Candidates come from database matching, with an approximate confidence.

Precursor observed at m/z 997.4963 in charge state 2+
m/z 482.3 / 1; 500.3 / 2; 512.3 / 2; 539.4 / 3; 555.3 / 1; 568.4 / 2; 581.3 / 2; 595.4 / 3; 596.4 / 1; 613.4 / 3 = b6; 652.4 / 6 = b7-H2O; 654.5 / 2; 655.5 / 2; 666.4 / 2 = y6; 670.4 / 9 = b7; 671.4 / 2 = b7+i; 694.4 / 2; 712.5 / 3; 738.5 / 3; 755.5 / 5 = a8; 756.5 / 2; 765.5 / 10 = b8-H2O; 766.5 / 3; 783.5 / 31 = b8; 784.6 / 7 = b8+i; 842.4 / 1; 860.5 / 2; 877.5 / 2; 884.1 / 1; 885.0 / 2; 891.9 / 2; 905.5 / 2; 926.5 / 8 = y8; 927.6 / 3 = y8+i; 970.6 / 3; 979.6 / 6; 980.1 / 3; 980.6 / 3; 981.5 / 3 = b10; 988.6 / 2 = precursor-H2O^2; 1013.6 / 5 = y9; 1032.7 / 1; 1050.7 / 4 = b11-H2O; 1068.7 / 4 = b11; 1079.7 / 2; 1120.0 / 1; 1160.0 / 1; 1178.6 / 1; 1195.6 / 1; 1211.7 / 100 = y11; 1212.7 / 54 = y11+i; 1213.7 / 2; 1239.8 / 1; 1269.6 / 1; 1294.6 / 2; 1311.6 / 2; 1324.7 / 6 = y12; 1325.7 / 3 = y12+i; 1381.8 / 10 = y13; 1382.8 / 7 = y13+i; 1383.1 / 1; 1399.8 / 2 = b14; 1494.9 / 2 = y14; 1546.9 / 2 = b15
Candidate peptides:
1. LAAEDLGLPTSPYAFADSR: 0.99
Modified residues: none | Formula: C89H136N22O30 | Intensity explained: 79% | Cleavages seen: 9 of 18 | From protein: Phosphoribosylglycinamide formyltransferase 2 (BAE27_01615, A0A1E7YQR1) | Position in protein: 122-140 | Organism: Acidithiobacillus caldus | Neutral mass: 1992.978 Da

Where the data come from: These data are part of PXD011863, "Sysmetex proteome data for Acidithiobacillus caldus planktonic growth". The sample was obtained from Acidithiobacillus caldus. The sample: material: planktonic cells. enzyme=trypsin. These spectra were measured on LTQ Orbitrap Elite. Fragment m/z values are accurate only to about 0.5.